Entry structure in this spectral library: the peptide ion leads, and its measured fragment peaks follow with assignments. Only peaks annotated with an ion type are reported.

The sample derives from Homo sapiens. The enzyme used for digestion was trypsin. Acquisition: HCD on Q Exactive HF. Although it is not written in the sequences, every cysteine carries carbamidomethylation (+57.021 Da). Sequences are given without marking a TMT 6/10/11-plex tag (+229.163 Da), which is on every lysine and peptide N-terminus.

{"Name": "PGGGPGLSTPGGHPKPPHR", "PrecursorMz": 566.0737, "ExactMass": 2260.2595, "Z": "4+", "mass": [110.072, 155.082, 175.119, 230.170, 349.162, 384.245, 409.231, 436.921, 441.266, 455.318, 470.293, 480.801, 489.257, 498.287, 506.284, 606.352, 624.367, 652.362, 654.878, 737.451, 748.918, 765.446, 803.472, 834.467, 852.478, 960.594], "height": [311, 57, 229, 277, 123, 46, 39, 48, 126, 96, 85, 398, 102, 806, 300, 95, 168, 999, 428, 176, 39, 142, 99, 130, 71, 377], "ion": ["Imm-H", "internal GP", "y1", "cleaved tag", "internal PGGH", "b2", "y3", "y10³⁺", "b3", "internal PK", "a4", "y6²⁺", "y4-NH3", "b4", "y4", "y9²⁺", "a6", "b6", "y10²⁺", "a7", "y12²⁺", "b7", "internal PGGHPK", "b8-H2O", "b8", "y6"]}
Probability correct: 99%